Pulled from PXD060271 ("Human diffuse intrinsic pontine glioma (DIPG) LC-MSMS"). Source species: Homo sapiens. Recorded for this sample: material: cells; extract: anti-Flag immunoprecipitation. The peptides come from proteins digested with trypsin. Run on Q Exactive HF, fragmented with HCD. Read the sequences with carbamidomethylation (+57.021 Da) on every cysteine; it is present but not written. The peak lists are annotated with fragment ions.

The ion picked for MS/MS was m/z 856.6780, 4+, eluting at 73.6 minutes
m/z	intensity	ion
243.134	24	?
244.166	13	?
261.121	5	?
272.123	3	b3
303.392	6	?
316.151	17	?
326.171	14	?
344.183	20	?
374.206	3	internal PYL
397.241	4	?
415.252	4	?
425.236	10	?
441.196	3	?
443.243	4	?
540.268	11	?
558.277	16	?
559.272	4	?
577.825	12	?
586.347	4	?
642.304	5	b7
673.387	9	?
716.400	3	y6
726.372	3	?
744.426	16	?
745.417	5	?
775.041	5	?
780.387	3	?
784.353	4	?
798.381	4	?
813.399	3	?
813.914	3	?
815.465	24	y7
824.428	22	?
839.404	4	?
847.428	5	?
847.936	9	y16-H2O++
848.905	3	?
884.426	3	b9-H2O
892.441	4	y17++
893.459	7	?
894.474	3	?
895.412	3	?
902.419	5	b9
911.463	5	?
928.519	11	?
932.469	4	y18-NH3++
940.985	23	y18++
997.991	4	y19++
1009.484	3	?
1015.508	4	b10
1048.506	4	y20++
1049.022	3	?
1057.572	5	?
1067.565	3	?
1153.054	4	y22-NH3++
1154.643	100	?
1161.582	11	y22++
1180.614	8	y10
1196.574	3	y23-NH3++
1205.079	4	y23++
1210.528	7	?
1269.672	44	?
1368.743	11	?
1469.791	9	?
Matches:
1. AEASSPVPYLSPETNPASSTSAVNHNVNLTNVR (90%)
Formula: C145H231N43O53
Cleavages seen: 12 of 32
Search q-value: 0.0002
Source protein: Tight junction protein 1 (TJP1, Q07157)
Residues: 923-955
Neutral mass: 3422.683 Da
Order not fixed by the main ion series: A1-A3, S4-V7, P8-Y9, P12-E13, A17-V23, N24-N26, N28-R33